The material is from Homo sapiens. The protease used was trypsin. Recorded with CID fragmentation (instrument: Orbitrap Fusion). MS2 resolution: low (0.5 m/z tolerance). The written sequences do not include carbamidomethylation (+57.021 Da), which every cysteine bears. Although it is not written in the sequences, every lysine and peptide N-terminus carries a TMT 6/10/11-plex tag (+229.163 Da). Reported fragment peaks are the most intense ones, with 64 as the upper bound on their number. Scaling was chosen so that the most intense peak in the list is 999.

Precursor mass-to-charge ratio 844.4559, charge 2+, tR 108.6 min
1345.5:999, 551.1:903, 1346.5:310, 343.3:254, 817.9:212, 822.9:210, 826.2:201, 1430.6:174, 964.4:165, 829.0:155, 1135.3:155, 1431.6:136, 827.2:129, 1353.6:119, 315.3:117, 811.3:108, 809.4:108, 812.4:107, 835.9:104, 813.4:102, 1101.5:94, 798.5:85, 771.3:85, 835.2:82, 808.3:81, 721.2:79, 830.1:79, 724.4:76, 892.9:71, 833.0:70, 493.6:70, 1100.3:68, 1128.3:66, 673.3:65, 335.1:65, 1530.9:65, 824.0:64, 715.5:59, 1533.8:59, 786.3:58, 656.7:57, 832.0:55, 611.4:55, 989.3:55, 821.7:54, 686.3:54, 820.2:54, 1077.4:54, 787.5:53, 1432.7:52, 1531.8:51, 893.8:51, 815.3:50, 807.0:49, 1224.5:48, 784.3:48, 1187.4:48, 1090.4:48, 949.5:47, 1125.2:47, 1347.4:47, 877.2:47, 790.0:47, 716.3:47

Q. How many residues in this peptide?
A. Number of residues: 13.

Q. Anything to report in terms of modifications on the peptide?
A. Modifications to report: none.

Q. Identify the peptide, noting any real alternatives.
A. LPGNISSLNVECR
Certainty: firm

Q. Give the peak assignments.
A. {"y12": 1345.5, "y12 13C": 1346.5, "b1": 343.3, "y8": 964.4, "b11": 1353.6, "a1": 315.3, "b6": 811.3, "prec-H2O²⁺": 835.2, "b5": 724.4, "y12²⁺": 673.3, "y2": 335.1, "b4": 611.4, "y9": 1077.4, "b10": 1224.5, "y7": 877.2}